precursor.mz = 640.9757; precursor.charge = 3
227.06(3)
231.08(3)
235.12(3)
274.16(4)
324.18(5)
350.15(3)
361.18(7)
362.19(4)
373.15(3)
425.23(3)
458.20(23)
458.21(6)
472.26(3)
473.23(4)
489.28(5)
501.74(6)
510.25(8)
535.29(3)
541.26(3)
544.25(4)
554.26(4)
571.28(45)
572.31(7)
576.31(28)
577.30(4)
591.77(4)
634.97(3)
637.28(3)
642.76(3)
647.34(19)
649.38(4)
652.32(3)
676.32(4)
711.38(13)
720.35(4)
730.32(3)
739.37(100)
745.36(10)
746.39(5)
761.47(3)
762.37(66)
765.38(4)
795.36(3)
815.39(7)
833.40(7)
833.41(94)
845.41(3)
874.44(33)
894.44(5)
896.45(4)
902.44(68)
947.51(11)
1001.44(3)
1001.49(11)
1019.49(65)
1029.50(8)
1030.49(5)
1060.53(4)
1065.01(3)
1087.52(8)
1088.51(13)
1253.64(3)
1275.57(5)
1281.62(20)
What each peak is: {"361.18": "y3 +ADR", "489.28": "y4 +K", "576.31": "y5 +S", "647.34": "y6 +A", "324.18": "y6++", "762.37": "y7 +D", "833.41": "y8 +A", "1019.49": "y9 +W", "510.25": "y9++", "591.77": "y10++ +Y", "458.20": "b4", "571.28": "b5 +L", "739.37": "b7 +PA", "902.44": "b8 +Y", "1088.51": "b9 +W", "815.39": "y8-H2O", "1001.49": "y9-H2O", "501.74": "y9-NH3++", "554.26": "b5-NH3", "711.38": "a7", "874.44": "a8", "634.97": "precursor-H2O+++", "350.15": "internal-YW", "373.15": "internal-WAD"}
Suggested sequence: REGDLPAYWADASKADR
Conf.: 0.99
Alternatives: -
Modified residues: none
Molecular formula: C83H125N25O28
Monoisotopic mass: 1919.9126 Da
Precursor mass error: -3.8 ppm
Explained intensity: 77%
Bonds covered: 10 of 16
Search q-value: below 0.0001
From protein: UDP-glucose 4-epimerase (galE, P09147)
Residues: 292-308
Organism: Escherichia coli
Order taken from the database: R1-D4, P6-A7, A15-R17

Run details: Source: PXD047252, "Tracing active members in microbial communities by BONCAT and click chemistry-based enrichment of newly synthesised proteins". Species listed for the study: Saccharomyces cerevisiae and Escherichia coli str. K-12 substr. W3110. Recorded for this sample: extract: newly synthesised protein eluate (amino acid-blocked streptavidin beads). Proteolytic enzyme: trypsin. The data come from Bruker Daltonics timsTOF series.